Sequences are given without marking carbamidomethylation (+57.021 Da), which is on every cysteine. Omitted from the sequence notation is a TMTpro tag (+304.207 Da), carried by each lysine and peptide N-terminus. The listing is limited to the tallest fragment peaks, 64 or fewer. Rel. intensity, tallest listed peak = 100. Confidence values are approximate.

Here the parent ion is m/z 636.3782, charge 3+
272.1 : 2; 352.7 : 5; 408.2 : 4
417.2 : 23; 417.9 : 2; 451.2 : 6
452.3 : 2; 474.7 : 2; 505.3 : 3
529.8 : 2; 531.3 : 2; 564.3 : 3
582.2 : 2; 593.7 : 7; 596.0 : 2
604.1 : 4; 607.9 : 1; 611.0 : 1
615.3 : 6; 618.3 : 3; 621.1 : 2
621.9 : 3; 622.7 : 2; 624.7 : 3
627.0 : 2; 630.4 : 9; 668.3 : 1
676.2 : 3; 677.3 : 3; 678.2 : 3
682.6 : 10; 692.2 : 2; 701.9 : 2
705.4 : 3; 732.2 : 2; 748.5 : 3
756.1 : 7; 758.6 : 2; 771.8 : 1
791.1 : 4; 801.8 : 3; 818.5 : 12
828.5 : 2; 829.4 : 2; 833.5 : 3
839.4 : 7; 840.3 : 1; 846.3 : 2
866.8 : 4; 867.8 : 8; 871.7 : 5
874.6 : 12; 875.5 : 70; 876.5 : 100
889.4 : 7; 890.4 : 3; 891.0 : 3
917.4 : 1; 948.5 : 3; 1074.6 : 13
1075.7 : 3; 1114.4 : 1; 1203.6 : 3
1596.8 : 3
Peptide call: SLVQNLDEKPR
Match probability: 99%
Formula: C71[13C]14H145N19[15N]4O25; Monoisotopic mass: 1906.1133 Da; Mass error: -0.3 ppm; Share of listed intensity explained: 21%; Protein match: Synaptopodin 2-like protein (SYNPO2L, Q9H987); Taxon: Homo sapiens; Neutral mass: 1906.113 Da; Residues the ladder does not order: S1-L2, V3-Q4, P10-R11
Fragment ions:
352.7  y3++
833.5  y4
417.2  y4++
948.5  y5
474.7  y5++
531.3  y6++
701.9  y9++
505.3  b2
732.2  b4
1074.6  b7
1203.6  b8
818.5  b9++
828.5  b5-H2O
630.4  p-H2O+++
1075.7  b7 M+1

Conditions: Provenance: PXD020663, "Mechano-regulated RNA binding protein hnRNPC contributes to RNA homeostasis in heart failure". The sample material stems from Homo sapiens. FASP tryptic digestion, TMTpro 16-plex or TMT 10-plex labelling, basic reversed-phase prefractionation into 10 concatenated fractions, nanoLC on C18 Orbitrap Fusion Lumos, data-dependent SPS-MS3 reporter quantitation. The peptides result from digestion with trypsin. Acquisition: CID on Orbitrap Fusion Lumos. Fragment m/z values are accurate only to about 0.5.